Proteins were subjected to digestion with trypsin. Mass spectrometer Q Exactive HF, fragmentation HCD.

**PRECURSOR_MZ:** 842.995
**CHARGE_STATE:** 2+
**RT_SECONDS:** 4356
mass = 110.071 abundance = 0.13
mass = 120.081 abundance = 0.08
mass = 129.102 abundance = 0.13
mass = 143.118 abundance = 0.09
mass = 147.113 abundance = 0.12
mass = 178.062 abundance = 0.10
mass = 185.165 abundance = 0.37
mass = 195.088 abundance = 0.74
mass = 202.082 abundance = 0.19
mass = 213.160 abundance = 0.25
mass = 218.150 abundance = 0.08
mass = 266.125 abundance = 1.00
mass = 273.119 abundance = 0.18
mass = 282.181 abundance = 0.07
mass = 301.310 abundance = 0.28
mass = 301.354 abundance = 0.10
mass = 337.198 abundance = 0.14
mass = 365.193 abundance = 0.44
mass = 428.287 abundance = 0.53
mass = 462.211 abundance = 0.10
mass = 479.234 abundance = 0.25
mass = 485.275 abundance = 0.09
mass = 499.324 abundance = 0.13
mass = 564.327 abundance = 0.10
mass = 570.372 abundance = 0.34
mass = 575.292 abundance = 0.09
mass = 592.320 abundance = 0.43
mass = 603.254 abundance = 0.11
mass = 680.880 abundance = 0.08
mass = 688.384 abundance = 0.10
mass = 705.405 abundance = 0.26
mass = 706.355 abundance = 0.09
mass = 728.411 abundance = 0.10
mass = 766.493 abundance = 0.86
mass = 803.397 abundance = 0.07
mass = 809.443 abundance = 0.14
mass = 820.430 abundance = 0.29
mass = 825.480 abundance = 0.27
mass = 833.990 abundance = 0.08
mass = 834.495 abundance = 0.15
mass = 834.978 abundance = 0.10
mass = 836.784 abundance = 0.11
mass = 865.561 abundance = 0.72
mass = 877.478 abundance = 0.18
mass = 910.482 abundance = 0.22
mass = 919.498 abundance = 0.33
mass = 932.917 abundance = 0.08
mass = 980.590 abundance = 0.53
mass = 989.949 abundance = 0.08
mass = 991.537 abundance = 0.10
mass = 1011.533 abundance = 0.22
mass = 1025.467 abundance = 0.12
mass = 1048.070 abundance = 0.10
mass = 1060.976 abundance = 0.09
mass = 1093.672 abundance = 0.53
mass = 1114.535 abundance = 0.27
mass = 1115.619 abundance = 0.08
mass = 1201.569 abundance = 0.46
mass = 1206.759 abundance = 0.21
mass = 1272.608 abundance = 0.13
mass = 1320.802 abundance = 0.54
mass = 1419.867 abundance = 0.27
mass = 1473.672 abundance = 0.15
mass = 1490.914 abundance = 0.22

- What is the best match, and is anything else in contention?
  1) GHAVNLLDVPVPVARK (almost certain, 99%)

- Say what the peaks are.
  110.071 → imm. H
129.102 → y1-H2O+
147.113 → y1+
195.088 → b2+
266.125 → b3+
337.198 → a4+
365.193 → b4+
462.211 → b5-NH3+
479.234 → b5+
564.327 → a6+
570.372 → y5+
575.292 → b6-NH3+
592.320 → b6+
688.384 → b7-NH3+
705.405 → b7+
766.493 → y7+
803.397 → b8-NH3+
820.430 → b8+
833.990 → precursor-H2O++
834.495 → precursor-H2O++ 13C
865.561 → y8+
919.498 → b9+
980.590 → y9+
1093.672 → y10+
1115.619 → b11+
1206.759 → y11+
1320.802 → y12+
1419.867 → y13+
1490.914 → y14+

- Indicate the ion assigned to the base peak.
  m/z 266.125 is b3+: the first 3 residues (GHA), charge 1+.

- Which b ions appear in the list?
  b2, b3, b4, b5, b6, b7, b8, b9 and b11.

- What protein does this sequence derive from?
  Dynamin-1-like protein (Dnm1l, Q8K1M6), residues 620 to 635.